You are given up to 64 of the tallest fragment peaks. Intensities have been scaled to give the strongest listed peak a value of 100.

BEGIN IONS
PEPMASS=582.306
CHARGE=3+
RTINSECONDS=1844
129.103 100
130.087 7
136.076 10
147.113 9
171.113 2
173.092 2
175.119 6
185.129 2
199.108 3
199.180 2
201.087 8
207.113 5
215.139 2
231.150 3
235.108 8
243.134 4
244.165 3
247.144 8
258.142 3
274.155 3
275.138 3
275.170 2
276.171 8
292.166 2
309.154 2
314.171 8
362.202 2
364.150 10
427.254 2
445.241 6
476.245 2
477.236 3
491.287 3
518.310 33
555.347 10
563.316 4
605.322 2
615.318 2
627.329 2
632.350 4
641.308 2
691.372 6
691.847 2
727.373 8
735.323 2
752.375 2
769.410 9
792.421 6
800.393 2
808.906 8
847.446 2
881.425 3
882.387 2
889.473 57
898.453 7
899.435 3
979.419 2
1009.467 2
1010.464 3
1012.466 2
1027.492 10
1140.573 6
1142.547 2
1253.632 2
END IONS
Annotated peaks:
y1-H2O 129.103
y1-NH3 130.087
imm(Y) 136.076
y1 147.113
y3-NH3++ 173.092
y2-NH3 258.142
b2-H2O 274.155
b2-NH3 275.138
y2 275.170
b2 292.166
internal-AEL 314.171
y3 362.202
internal-YAE 364.150
internal-AELL 427.254
y4 476.245
internal-YAEL 477.236
b5 605.322
y5-NH3 615.318
y10++ 627.329
y5 632.350
y11++ 691.847
y12++ 727.373
y6-NH3 752.375
y6 769.410
y13-NH3++ 800.393
y13++ 808.906
b7 847.446
y7-NH3 881.425
y7 898.453
y8-H2O 1009.467
y8-NH3 1010.464
y8 1027.492
y9 1140.573
Peptide call: KYAELLEEHRNSQK [0.99]
Modified residues: none | Chemical formula: C75H121N23O25 | Explained intensity: 54% | Order not shown by the fragments: none

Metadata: The biological material was derived from Homo sapiens. Conditions of this sample: material: cell line; strain: OVCAR5. Digestion enzyme: trypsin. Fragmented using HCD.